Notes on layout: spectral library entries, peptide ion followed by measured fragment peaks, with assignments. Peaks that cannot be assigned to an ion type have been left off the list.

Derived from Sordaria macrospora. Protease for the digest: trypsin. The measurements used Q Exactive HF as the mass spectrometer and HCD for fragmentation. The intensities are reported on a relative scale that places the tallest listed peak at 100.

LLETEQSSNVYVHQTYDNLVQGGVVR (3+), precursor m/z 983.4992
• 203.1031:8 int ET-CO
• 213.0868:29 int ET-H2O
• 215.1395:8 int LE-CO
• 227.1756:100 b2
• 231.0975:26 int ET
• 240.0972:5 int EQ-H2O
• 243.1341:29 int LE
• 258.1081:5 int EQ
• 266.1232:6 int HQ
• 274.1870:5 y2
• 289.1127:4 int SSN
• 301.1503:5 int SNV
• 326.1693:16 int LET-H2O
• 342.1310:16 int ETE-H2O
• 344.1810:10 int LET
• 356.2194:30 b3
• 359.1564:15 int TEQ
• 360.1425:6 int ETE
• 388.1835:7 int SSNV
• 430.2782:8 y4
• 439.2526:10 b4-H2O
• 457.2664:9 b4
• 473.2258:5 int LETE
• 487.3007:34 y5
• 568.3004:6 b5-H2O
• 586.3091:5 b5
• 598.3384:5 y6-NH3
• 615.3590:46 y6
• 714.4343:39 y7
• 827.5071:7 y8
• 941.5540:54 y9
• 1031.0303:5 y18++
• 1056.5929:29 y10
• 1219.6459:37 y11
• 1320.6892:61 y12
• 1353.1455:5 y24-NH3++
• 1431.7098:19 y13-NH3
• 1448.7443:45 y13
• 1585.8074:84 y14
• 1684.8546:27 y15
• 1847.9167:26 y16
Match probability: 99%

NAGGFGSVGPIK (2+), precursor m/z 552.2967
• 84.0815:8 Imm-K-NH3
• 86.0971:87 Imm-L/I
• 87.0559:23 a1
• 115.0510:6 int GG
• 120.0811:31 Imm-F
• 129.1022:21 y1-H2O
• 130.0862:7 y1-NH3
• 147.1128:17 y1
• 155.0813:5 int GP
• 158.0926:100 a2
• 169.0602:15 b2-NH3
• 183.1496:5 int PI-CO
• 186.0879:53 b2
• 205.0948:5 int GF
• 211.1443:5 int PI
• 226.0801:8 b3-NH3
• 243.1095:5 b3
• 300.1302:5 b4
• 357.2489:27 y3
• 414.2734:52 y4
• 513.3353:15 y5
• 600.3629:5 y6
• 657.3922:37 y7
• 804.4601:9 y8
• 861.4786:8 y9
• 918.4985:46 y10
Match probability: 99%

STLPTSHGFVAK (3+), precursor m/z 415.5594
• 86.0971:100 Imm-L/I
• 110.0720:9 Imm-H
• 120.0810:4 Imm-F
• 129.1026:23 y1-H2O
• 130.0864:17 y1-NH3
• 147.1129:22 y1
• 161.0921:19 a2
• 171.0763:12 b2-H2O
• 171.1131:14 int VA
• 189.0868:15 b2
• 200.1400:5 y2-H2O
• 218.1502:15 y2
• 225.0982:3 int SH
• 284.1598:4 b3-H2O
• 304.1662:3 int GFV
• 391.1943:10 b8++
• 429.1900:3 int SHGF
• 472.2523:4 y9++
• 504.2791:8 y5-NH3
• 521.3107:4 y5
• 627.2857:4 int PTSHGF
• 658.3671:3 y6
• 745.3992:12 y7
• 846.4468:13 y8
• 943.5047:3 y9
Match probability: 99%